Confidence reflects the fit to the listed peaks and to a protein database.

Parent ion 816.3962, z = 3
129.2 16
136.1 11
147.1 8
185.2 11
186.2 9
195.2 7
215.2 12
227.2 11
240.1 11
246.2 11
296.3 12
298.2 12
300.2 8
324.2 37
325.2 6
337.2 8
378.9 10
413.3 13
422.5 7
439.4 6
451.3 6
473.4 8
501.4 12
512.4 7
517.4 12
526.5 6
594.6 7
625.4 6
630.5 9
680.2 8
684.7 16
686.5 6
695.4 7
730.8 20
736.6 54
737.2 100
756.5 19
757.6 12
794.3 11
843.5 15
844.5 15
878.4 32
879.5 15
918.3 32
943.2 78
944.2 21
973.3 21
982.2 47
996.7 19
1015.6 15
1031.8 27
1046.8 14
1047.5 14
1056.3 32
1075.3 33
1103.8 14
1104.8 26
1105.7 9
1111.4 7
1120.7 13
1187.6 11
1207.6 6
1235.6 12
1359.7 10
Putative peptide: (-17.03)-QQPPEPEWIGDGEGTSPADKVVK
P(correct): 99%
Competing matches: n/a
Modified residues: cyclisation to pyroglutamate on the N-terminus; Monoisotopic mass: 2446.1652 Da; Error: +0.6 ppm; Share of listed intensity explained: 36%; Bond coverage: 12 of 22; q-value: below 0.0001; Protein match: ATP-binding cassette sub-family F member 1 (Abcf1, Q6P542); Neutral mass: 2446.167 Da
Interpreted peaks: 129.2 [y1-18], 147.1 [y1], 240.1 [b2], 246.2 [y2], 337.2 [b3], 378.9 [y7^2+], 422.5 [y8^2+], 473.4 [y4], 501.4 [y10^2+], 594.6 [y12^2+], 680.2 [y14^2+], 737.2 [y15^2+], 756.5 [y7], 843.5 [y8], 943.2 [y18^2+], 1056.3 [y20^2+], 1104.8 [y21^2+], 1187.6 [y12], 1359.7 [y14]

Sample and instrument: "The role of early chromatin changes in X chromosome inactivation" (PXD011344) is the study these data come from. The material is from Mus musculus. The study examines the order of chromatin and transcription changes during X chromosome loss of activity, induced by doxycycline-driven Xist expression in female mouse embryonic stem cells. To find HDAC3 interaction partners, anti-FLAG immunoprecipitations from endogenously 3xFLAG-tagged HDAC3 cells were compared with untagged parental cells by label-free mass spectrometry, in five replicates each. Experimental condition: strain: TX1072 female embryonic stem cell line or derived clone; material: embryonic stem cell nuclear extract; extract: anti-FLAG immunoprecipitation, on-bead digest. Protein cleavage by trypsin. Acquired on Orbitrap Fusion with HCD. Fragments were measured at unit resolution, so match them within 0.5 m/z.